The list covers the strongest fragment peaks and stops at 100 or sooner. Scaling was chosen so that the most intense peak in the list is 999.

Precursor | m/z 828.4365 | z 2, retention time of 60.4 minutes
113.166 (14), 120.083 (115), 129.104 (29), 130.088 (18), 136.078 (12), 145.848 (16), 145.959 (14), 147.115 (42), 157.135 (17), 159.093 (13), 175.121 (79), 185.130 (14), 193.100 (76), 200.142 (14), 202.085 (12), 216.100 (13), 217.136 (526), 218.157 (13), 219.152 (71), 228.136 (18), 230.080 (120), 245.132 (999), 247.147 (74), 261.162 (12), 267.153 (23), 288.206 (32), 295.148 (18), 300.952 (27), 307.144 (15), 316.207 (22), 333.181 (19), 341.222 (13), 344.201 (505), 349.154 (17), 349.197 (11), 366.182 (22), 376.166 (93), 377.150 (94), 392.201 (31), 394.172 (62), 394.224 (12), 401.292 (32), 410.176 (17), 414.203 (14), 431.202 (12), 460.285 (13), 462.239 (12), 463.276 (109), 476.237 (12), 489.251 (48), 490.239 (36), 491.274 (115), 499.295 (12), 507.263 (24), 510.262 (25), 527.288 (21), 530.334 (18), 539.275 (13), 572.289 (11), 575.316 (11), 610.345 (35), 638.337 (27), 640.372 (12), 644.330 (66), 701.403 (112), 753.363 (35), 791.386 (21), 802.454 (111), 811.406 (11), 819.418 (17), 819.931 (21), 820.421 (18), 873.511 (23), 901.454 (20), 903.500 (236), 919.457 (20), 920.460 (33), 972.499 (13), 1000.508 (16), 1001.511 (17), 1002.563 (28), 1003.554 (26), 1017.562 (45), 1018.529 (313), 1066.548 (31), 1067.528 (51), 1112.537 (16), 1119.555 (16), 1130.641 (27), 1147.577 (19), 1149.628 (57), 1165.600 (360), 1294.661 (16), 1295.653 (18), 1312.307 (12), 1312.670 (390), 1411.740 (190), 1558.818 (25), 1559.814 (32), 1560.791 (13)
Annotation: 245.132 (b2) | 217.136 (a2) | 344.201 (b3) | 1312.670 (y11) | 1165.600 (y10) | 1018.529 (y9) | 903.500 (y8) | 1411.740 (y12) | 491.274 (b4) | 120.083 (immonium F) | 701.403 (y6) | 802.454 (y7) | 463.276 (a4) | 175.121 (y1) | 247.147 (FV internal) | 219.152 (FV-CO internal) | 610.345 (a5) | 753.363 (b6) | 401.292 (y3) | 288.206 (y2) | 1559.814 (y13 13C) | 638.337 (b5) | 1558.818 (y13) | 267.153 (FF-CO internal) | 316.207 (a3) | 530.334 (y4) | 295.148 (FF internal) | 1295.653 (y11-NH3) | 1001.511 (y9-NH3) | 410.176 (FFD internal) | 1294.661 (y11-H2O) | 414.203 (GNEI internal)
Peptide candidates:
1. PFVFFDTTGNEIIR, 99%
Elemental formula: C78H114N18O22
Monoisotopic mass: 1654.8355 Da
Mass error: +13.8 ppm
Intensity explained: 73%
Bonds covered: 12 of 13
Taxon: Leuconostoc gelidum

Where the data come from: Experimental condition: material: bacterial cells; medium: meat simulation medium; time: exponential growth phase. Enzyme used for proteolysis: trypsin. Acquisition: HCD on Q Exactive HF-X.